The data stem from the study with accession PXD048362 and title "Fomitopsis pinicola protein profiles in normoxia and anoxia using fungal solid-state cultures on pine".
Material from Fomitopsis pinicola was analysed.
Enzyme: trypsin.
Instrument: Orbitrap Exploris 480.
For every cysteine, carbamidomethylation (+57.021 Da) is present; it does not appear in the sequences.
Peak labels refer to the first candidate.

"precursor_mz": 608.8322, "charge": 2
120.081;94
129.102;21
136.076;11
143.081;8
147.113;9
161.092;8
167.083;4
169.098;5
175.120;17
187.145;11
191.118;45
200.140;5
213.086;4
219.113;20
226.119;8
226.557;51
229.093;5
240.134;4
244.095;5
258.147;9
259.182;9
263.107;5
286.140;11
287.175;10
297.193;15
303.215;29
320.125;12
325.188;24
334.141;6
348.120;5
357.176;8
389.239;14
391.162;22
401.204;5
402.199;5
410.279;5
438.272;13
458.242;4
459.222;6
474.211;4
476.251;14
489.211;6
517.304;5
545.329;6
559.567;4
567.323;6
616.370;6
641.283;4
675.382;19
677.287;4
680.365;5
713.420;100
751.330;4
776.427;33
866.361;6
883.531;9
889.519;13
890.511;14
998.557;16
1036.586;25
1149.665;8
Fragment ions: 147.113 y1, 389.239 y3, 545.329 y5, 616.370 y6, 713.420 y7, 883.531 y9, 998.557 y10, 219.113 b2, 334.141 b3, 391.162 b4, 129.102 y1-H2O, 258.147 y2-H2O, 191.118 a2, 169.098 internal PA, 226.119 internal PAG, 286.140 internal DGI, 320.125 internal FDG, 325.188 internal PAGV, 438.272 internal PAGVI, 120.081 imm F
Top hit: AFDGIPAGVIEK 99%
Monoisotopic mass: 1215.6499 Da; Mass error: -0.1 ppm; Share of listed intensity explained: 52%; Bonds covered: 8 of 11; Protein match: Cystathionine gamma-synthase (FOMPIDRAFT_1117792, S8FNA6); Location: 280-291; Neutral mass: 1215.650 Da
Another precursor seems to contribute: STM[Oxidation]GGNLLFLTGTVDKR, charge 3, m/z 609.32; its peaks: 175.120 y1, 303.215 y2, 675.382 y6, 776.427 y7, 1036.586 y9, 1149.665 y10